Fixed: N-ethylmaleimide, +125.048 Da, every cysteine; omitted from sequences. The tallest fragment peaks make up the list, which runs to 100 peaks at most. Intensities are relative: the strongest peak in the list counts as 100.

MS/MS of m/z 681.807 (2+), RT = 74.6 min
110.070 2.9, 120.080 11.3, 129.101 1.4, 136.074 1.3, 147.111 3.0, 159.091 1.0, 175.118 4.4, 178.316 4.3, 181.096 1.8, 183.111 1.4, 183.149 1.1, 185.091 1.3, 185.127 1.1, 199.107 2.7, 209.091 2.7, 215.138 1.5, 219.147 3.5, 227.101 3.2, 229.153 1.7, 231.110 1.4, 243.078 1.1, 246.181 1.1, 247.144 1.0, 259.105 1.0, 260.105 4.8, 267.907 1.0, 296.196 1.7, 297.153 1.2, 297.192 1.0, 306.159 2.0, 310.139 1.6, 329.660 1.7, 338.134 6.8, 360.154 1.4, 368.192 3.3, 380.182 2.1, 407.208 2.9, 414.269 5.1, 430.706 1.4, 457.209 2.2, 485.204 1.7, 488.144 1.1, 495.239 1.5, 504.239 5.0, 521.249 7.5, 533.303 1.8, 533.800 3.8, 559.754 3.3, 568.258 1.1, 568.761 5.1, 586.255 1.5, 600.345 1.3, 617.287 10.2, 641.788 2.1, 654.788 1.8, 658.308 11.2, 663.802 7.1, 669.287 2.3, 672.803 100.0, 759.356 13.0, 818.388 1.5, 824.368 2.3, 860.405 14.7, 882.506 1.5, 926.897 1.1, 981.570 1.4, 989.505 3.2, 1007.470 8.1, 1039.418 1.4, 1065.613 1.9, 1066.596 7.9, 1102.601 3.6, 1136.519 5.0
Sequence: EPEFTTHNTMR
Probability correct: 99%
Close rivals: none in contention
PTMs: none | Formula: C57H87N17O20S | Intensity explained: 70% | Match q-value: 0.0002 | Neutral mass: 1361.599 Da | Order not shown by the fragments: none
Peak assignments: 672.803 is precursor-H2O^2+, 860.405 is y7, 759.356 is y6, 120.080 is immonium F, 658.308 is y5, 617.287 is y10^2+, 1007.470 is y8, 521.249 is y4, 338.134 is b3-H2O, 568.761 is y9^2+, 1136.519 is y9, 504.239 is y8^2+, 175.118 is y1, 559.754 is y9-H2O^2+, 227.101 is b2, 110.070 is immonium H, 407.208 is y3, 199.107 is a2, 209.091 is b2-H2O, 380.182 is y6^2+, 306.159 is y2, 329.660 is y5^2+, 485.204 is b4-H2O, 586.255 is b5-H2O, 495.239 is y8-H2O^2+, 430.706 is y7^2+

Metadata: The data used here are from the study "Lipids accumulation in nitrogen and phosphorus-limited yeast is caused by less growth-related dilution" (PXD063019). Species listed for the study: Yarrowia lipolytica and Rhodotorula toruloides. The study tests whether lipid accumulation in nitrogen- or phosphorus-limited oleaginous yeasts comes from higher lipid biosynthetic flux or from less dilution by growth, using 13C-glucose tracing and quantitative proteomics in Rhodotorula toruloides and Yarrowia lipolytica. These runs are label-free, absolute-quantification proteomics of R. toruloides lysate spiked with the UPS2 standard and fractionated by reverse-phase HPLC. The sample: strain: IFO0880; material: cells; method: label-free data-dependent acquisition, Orbitrap Fusion Lumos. Proteolytic enzyme: trypsin. The peptide ions were fragmented by HCD.